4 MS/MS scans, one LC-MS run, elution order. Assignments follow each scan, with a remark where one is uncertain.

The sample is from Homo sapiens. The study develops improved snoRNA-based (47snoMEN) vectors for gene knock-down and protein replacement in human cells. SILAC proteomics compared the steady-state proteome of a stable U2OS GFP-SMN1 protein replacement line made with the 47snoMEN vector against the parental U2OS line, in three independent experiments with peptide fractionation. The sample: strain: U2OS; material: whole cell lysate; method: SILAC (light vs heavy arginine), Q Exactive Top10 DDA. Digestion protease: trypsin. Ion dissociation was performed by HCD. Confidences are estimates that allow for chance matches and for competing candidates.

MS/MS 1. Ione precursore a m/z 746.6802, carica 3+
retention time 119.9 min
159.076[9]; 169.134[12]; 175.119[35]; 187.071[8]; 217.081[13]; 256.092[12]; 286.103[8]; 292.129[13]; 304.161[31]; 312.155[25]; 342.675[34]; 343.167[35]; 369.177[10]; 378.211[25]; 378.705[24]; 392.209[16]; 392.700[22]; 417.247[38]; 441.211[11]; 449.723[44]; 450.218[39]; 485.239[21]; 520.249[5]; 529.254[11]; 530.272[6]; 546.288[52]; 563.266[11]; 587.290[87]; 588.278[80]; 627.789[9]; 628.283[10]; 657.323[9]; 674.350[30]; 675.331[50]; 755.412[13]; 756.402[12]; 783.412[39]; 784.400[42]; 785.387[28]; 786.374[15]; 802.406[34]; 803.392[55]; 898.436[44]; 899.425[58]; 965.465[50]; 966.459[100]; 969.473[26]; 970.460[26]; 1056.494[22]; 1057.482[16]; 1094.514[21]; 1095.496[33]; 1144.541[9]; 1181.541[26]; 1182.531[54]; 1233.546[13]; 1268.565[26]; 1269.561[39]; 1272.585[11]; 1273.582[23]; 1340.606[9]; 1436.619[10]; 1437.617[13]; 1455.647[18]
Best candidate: RQTSGGPVDASSEYQQ[Deamidated]ELER, probability 75%; else RQTSGGPVDASSEYQ[Deamidated]QELER, probability 20%
Taxon: Homo sapiens
Marked peaks, taking the likeliest candidate:
159.076: internal AS
175.119: y1
187.071: internal DA
217.081: internal SE
292.129: internal YQ
304.161: y2
312.155: internal PVD
342.675: b7(2+)
369.177: internal GPVD
392.209: b8(2+)
417.247: y3
441.211: b9-17(2+)
449.723: b9(2+)
485.239: b10(2+)
520.249: b11-17(2+)
529.254: y4-17
530.272: b5
546.288: y4
563.266: b12-18(2+)
587.290: b6
627.789: b13-18(2+)
628.283: b13-17(2+)
657.323: y5-18
675.331: y5
755.412: a8
783.412: b8
785.387: y6-18
786.374: y6-17
803.392: y6
898.436: b9
966.459: y7
969.473: b10
1056.494: b11
1095.496: y8
1182.531: y9
1269.561: y10
1272.585: b13
1340.606: y11
1437.617: y12-18

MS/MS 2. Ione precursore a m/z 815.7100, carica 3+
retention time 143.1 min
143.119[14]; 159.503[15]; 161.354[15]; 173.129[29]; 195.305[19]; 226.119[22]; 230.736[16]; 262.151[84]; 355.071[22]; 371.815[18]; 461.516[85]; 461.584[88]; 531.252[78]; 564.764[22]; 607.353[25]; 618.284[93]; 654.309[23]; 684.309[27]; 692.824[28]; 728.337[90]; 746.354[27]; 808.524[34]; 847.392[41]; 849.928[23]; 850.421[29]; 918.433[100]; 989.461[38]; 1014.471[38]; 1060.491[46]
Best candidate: LGLGLDDESNNQQAAATQSPGDSR with an M+1 precursor, probability 40%; else LGLGLDDESNNQ[Deamidated]QAAATQSPGDSR, probability 15%; else LGLGLDDESNNQQ[Deamidated]AAATQSPGDSR, probability 15%; else LGLGLDDESNN[Deamidated]QQAAATQSPGDSR, probability 10%
Marked peaks, taking the likeliest candidate:
143.119: a2
262.151: y2
531.252: y5
618.284: y6
728.337: y7-18
847.392: y8
918.433: y9
989.461: y10
1014.471: b10
1060.491: y11

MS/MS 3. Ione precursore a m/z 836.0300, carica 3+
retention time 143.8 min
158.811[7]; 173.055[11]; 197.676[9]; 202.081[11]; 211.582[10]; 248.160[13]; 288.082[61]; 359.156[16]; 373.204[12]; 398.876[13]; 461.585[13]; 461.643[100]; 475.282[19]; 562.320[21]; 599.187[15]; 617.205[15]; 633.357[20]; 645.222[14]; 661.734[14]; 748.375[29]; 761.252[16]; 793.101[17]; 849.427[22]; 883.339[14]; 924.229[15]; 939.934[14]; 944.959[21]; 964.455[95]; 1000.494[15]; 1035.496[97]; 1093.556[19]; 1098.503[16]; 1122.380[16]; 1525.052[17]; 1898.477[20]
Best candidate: GDDVDDPENQN[Deamidated]SALADTDASGGLTK, probability 30%; else GDDVDDPEN[Deamidated]QNSALADTDASGGLTK, probability 30%; else GDDVDDPENQ[Deamidated]NSALADTDASGGLTK, probability 15%; else GDDVDDPENQNSALADTDASGGLTK with an M+1 precursor, probability 10%
Taxon: Homo sapiens
Marked peaks, taking the likeliest candidate:
173.055: b2
202.081: internal SGG
248.160: y2
288.082: b3
475.282: y5
562.320: y6
599.187: b6-18
617.205: b6
633.357: y7
748.375: y8
849.427: y9
964.455: y10
1035.496: y11

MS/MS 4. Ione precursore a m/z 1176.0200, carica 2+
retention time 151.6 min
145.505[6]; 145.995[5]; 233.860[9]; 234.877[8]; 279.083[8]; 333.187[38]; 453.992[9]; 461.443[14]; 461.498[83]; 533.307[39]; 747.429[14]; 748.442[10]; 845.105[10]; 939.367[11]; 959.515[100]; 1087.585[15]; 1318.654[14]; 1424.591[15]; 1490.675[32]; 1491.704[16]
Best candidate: DGEDLDSQGDGSSQPDTISIASR with an M+1 precursor, probability 90%
Molecular formula: C92H148N28O44
Taxon: Homo sapiens
Residues whose order the peaks leave open: D1-D10, G11-S13, P15-D16, T17-I18, S19-I20, A21-R23
Marked peaks:
333.187: y3
533.307: y5
747.429: y7
959.515: y9
1087.585: y10
1318.654: y13